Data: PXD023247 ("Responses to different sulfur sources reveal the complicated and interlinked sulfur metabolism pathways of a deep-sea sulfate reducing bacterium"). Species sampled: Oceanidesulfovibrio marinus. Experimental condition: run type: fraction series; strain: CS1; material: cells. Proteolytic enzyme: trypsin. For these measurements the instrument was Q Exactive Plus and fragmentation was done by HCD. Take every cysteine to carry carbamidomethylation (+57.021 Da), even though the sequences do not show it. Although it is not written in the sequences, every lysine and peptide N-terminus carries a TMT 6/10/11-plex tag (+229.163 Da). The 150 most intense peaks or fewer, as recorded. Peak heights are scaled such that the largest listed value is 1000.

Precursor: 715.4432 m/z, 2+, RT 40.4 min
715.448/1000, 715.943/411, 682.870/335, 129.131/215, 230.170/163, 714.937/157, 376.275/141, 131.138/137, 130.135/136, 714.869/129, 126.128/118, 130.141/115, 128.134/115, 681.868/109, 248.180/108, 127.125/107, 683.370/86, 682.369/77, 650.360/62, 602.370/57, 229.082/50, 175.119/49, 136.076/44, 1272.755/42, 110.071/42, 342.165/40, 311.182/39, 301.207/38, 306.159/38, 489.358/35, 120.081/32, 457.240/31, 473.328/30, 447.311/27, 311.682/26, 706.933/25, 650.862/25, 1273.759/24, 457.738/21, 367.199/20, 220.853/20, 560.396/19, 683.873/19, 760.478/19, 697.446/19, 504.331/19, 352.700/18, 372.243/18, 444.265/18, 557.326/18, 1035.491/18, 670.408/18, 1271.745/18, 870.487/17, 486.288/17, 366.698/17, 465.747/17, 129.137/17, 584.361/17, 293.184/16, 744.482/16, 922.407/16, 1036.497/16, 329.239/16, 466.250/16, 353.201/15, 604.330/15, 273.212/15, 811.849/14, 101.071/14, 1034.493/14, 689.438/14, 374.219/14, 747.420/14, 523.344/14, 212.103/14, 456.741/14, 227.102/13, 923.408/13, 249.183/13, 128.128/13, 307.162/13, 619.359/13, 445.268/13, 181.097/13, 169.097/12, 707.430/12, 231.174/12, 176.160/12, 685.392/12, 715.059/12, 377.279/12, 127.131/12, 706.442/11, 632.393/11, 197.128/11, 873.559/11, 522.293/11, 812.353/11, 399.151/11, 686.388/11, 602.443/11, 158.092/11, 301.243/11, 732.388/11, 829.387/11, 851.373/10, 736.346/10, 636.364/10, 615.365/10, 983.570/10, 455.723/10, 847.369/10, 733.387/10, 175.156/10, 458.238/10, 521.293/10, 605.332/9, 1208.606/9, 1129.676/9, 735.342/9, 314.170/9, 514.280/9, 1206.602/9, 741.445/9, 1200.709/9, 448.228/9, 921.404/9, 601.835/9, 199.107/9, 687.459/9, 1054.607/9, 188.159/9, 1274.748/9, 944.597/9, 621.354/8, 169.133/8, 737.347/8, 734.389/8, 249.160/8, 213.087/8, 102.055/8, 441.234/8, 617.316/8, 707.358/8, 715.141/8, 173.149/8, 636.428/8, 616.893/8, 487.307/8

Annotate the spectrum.
129.131 = reporter; 230.170 = tag ion; 376.275 = y1; 131.138 = reporter; 130.135 = reporter; 126.128 = reporter; 130.141 = reporter; 128.134 = reporter; 127.125 = reporter; 301.207 = b1; 447.311 = y2; 706.933 = p-NH3^2+; 560.396 = y3; 760.478 = y5; 372.243 = b2; 557.326 = b4; 670.408 = b5; 870.487 = b7; 486.288 = b3; 129.137 = reporter; 273.212 = a1; 689.438 = y4; 128.128 = reporter; 707.430 = p-NH3^2+ M+1; 231.174 = tag ion M+1; 377.279 = y1 M+1; 127.131 = reporter; 706.442 = p-H2O^2+; 873.559 = y6; 983.570 = b8; 1129.676 = y9; 741.445 = b6; 1054.607 = b9; 944.597 = y7; 102.055 = imm. E

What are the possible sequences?
#1 AANALAELAK, probability 99%

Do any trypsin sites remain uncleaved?
Count: 0.

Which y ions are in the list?
y1, y2, y3, y4, y5, y6, y7 and y9.

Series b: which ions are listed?
b1, b2, b3, b4, b5, b6, b7, b8 and b9.

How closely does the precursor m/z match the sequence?
The theoretical m/z is 715.4426, which gives an error of +0.9 ppm.